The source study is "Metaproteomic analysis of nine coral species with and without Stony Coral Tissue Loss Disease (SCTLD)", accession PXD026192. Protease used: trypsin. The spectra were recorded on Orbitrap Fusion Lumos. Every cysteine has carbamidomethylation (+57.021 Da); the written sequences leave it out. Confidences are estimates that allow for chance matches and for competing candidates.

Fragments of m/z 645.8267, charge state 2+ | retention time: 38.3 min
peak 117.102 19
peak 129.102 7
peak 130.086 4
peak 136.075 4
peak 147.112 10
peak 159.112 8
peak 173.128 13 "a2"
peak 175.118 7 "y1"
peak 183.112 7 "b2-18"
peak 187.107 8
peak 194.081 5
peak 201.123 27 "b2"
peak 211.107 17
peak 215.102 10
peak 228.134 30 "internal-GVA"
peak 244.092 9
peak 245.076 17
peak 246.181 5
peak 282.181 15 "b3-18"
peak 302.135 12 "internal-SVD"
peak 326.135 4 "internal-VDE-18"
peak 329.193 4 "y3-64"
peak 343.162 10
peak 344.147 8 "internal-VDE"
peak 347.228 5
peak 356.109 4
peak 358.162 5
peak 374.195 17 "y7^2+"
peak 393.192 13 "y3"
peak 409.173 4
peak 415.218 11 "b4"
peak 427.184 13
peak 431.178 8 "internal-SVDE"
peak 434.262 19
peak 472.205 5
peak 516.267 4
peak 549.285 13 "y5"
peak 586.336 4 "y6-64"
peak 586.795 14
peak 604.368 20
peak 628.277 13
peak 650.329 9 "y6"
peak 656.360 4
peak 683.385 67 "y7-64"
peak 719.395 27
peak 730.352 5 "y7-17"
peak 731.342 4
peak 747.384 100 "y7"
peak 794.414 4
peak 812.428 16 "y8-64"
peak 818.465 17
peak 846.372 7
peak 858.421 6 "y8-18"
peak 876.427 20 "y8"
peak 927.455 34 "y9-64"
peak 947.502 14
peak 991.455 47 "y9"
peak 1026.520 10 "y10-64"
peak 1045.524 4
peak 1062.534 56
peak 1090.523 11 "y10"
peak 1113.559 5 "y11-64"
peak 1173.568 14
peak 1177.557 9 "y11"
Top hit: LSVDEPTGVAM(+15.99)R (0.99)
Modifications: oxidation on M11
Formula: C53H91N15O20S
Calculated mass: 1289.6286 Da
Precursor mass error: +8.0 ppm
Bond coverage: 9 of 11
Measured neutral mass: 1289.639 Da
Order taken from the database: G8-V9, A10-M11